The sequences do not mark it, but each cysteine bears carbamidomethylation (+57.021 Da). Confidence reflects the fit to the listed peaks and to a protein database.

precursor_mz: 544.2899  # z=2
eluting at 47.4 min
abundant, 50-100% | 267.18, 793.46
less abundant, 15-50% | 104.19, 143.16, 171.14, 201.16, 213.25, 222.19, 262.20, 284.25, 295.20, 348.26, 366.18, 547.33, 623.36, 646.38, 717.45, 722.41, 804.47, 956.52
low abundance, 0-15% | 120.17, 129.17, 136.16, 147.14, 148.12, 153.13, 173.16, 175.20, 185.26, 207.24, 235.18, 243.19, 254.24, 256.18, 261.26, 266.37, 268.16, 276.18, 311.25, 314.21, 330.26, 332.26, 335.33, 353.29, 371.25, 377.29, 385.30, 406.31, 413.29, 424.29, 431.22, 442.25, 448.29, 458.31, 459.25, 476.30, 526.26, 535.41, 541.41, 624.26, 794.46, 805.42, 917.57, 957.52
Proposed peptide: (ac)-GALSAVVADSR, 75%; alternatively another sequence or form, 25%
Assignments:
ion	m/z
y1	175.20
y2	262.20
y3	377.29
y4	448.29
y5	547.33
y6	646.38
y7	717.45
y8	804.47
y9	917.57
y9^2+	459.25
b2	171.14
b3	284.25
b4	371.25
b5	442.25
b6	541.41
y4-NH3	431.22
b2-H2O	153.13
b4-H2O	353.29
b5-H2O	424.29
a2	143.16
a3	256.18
p-H2O^2+	535.41
y8 M+1	805.42

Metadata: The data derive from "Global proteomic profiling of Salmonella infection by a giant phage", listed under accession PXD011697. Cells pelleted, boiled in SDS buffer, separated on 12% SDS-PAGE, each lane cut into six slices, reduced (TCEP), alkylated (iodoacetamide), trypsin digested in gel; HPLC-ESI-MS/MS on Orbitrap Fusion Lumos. Digestion protease: trypsin. Source instrument: Orbitrap Fusion Lumos. Low-resolution MS/MS; allow 0.5 m/z on fragment masses.